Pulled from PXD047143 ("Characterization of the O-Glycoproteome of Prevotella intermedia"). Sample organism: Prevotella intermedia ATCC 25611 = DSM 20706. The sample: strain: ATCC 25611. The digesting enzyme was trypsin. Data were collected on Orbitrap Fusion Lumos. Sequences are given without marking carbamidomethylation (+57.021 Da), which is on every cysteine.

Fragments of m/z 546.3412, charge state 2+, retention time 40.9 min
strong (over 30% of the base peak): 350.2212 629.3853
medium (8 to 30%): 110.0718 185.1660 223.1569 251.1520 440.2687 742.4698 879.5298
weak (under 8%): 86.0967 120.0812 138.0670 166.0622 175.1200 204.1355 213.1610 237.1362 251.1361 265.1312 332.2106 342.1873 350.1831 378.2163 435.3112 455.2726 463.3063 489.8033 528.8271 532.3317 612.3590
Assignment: LVHLPMLLR
Estimated confidence: 99%
Modified residues: none
Formula: C51H90N14O10S
Calculated monoisotopic mass: 1090.6685 Da
Precursor mass error: -0.6 ppm
Explained intensity: 96%
Bonds covered: 6 of 8
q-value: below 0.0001
Order taken from the database: M6-L8
Identified fragments: y1 +R 175.1200, y4 +MLL 532.3317, y5 +P 629.3853, y6 +L 742.4698, y7 +H 879.5298, y7++ 440.2687, y8++ +V 489.8033, b2 +LV 213.1610, b3 +H 350.2212, b4 +L 463.3063, y5-NH3 612.3590, b3-H2O 332.2106, a2 185.1660, a4 435.3112, int(HL-CO) 223.1569, int(VH) 237.1362, int(HL) 251.1520, int(LPM) 342.1873, int(LPML) 455.2726, imm L/I 86.0967, imm H 110.0718